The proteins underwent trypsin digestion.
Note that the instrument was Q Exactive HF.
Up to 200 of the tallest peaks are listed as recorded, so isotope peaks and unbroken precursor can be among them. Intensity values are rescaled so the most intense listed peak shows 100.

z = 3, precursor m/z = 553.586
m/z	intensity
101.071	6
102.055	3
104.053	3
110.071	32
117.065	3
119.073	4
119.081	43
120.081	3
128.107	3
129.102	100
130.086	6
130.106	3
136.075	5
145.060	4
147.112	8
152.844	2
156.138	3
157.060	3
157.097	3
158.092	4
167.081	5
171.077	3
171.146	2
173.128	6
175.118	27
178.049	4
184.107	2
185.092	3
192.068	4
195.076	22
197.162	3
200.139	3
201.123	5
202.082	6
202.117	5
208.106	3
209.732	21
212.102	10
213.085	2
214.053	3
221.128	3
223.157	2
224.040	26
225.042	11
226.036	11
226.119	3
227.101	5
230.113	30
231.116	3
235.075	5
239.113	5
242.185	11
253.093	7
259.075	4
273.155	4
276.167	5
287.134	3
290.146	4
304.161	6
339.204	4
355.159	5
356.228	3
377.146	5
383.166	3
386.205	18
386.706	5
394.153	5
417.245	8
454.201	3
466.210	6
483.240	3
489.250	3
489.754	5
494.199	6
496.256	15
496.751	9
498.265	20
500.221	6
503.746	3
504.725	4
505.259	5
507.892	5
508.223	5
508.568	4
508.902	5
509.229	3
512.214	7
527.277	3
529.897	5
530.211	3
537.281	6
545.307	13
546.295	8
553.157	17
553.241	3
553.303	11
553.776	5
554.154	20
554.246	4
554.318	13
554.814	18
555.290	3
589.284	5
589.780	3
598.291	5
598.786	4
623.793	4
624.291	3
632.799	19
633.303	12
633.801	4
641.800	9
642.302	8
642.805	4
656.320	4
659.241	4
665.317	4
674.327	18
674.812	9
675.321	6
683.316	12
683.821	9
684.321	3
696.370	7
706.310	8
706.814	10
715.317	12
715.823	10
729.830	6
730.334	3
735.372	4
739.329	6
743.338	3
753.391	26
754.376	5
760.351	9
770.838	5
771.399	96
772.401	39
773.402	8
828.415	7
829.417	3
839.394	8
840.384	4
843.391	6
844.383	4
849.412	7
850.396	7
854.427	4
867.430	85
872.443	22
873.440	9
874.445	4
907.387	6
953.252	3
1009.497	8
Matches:
1) TQM[Oxidation]SADHTPEQIER (near certain, 99%)
Modifications: oxidation on M3 | Formula: C66H107N21O27S | Neutral mass: 1657.736 Da | Residues the ladder does not order: T1-Q2, A5-D6, P9-E10
Fragment assignments:
ion	m/z
imm. Q	101.07
imm. E	102.06
imm. M	104.05
imm. H	110.07
y1-NH3	158.09
y1	175.12
a2	202.12
b2-H2O	212.10
b2-NH3	213.09
b2	230.11
b2 isotope	231.12
y4++	273.16
y2-NH3	287.13
y2	304.16
internal PEQ	355.16
b3	377.15
y6++	386.21
y6++ isotope	386.71
b7++	394.15
y3	417.25
y8-H2O++	496.26
y8-NH3++	496.75
y8++	505.26
y4	545.31
y10-H2O++	589.28
y10-H2O++ isotope	589.78
y10++	598.29
y11-H2O++	632.80
y11-H2O++ isotope	633.30
y11-H2O++ 2nd isotope	633.80
y11++	641.80
y11++ isotope	642.30
y11++ 2nd isotope	642.81
y12-CH4SO++	683.32
y12-CH4SO++ isotope	683.82
y12-CH4SO++ 2nd isotope	684.32
y12-H2O++	706.31
y12-NH3++	706.81
y12++	715.32
y12++ isotope	715.82
y6-H2O	753.39
y6-NH3	754.38
y13-NH3++	770.84
y6	771.40
y6 isotope	772.40
y6 2nd isotope	773.40
y7-H2O	854.43
y7	872.44
y7 isotope	873.44
y7 2nd isotope	874.45
y8	1009.50